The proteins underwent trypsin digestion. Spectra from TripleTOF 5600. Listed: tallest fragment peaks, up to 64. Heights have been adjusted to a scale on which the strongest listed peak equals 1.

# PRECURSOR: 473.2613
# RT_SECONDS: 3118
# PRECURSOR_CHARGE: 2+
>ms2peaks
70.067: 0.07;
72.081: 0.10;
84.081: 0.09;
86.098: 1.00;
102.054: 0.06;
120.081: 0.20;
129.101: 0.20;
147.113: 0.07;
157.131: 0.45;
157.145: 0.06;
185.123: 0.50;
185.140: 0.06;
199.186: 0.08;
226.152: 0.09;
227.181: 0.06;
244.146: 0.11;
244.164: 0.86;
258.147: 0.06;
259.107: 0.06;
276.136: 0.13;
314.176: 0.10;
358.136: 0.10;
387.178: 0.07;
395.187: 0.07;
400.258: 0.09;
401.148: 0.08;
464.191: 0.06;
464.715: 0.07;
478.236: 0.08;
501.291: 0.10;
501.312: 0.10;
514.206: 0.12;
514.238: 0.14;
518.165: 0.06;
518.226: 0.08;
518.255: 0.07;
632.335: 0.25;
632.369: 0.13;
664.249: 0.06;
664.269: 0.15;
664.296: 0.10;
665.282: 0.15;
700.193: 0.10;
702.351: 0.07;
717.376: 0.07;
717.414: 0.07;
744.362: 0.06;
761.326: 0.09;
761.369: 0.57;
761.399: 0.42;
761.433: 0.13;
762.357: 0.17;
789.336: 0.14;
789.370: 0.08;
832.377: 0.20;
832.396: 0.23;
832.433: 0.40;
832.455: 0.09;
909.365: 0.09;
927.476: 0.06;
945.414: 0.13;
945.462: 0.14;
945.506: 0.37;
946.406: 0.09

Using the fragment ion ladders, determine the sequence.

A precursor at m/z 473.2613 with charge 2+ means a neutral mass of 944.508 Da.

From the C-terminus, the y series, with water plus one proton (19.018) as its origin:
y1 147.113: +128.095 = K
y2 244.164: +97.051 = P
y? 400.258: +156.094 = maybe R, or G + V; order not shown
y? 501.312: +101.054 = T
y? 632.335: +131.023 = M
y? 832.433: +200.098 = maybe A + E, or L/I + S, or T + V; order not shown
Delta mass, final y ion to intact peptide (MH+): 113.08 = L/I

b series, reading in from the N-terminus, initial value a proton (1.007):
b2 185.123: +184.116 = maybe A + L/I; order not shown
b3 314.176: +129.053 = E
b? 702.351: +388.175 = a gap, not read here
What remains between the final b ion and the whole peptide (MH+, less water)? 225.15 = maybe K + P; order not shown

Across the two ladders, b 185.123 to the complement of y 832.433: 71.03 = A

So far the sequence reads LAEMT<gap 156.094>PK, with masses in place of the unread parts. Leu and Ile weigh the same, so both are written L.

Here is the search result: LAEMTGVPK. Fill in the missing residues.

156.094 = GV (calculated 156.090)
Calculated mass 944.500 Da; observed 944.508 Da.

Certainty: firm
Peak identities: {"y1": 147.113, "y2": 244.164, "y4": 400.258, "y5": 501.312, "y6": 632.335, "y7": 761.399, "y8": 832.433, "b2": 185.123, "b3": 314.176, "b7": 702.351, "y1-H2O": 129.101, "y2-H2O": 226.152, "y7-NH3": 744.362, "a2": 157.131, "precursor": 945.506, "internal TGV": 258.147, "immonium P": 70.067, "immonium V": 72.081, "immonium K-NH3": 84.081, "immonium L/I": 86.098, "immonium E": 102.054}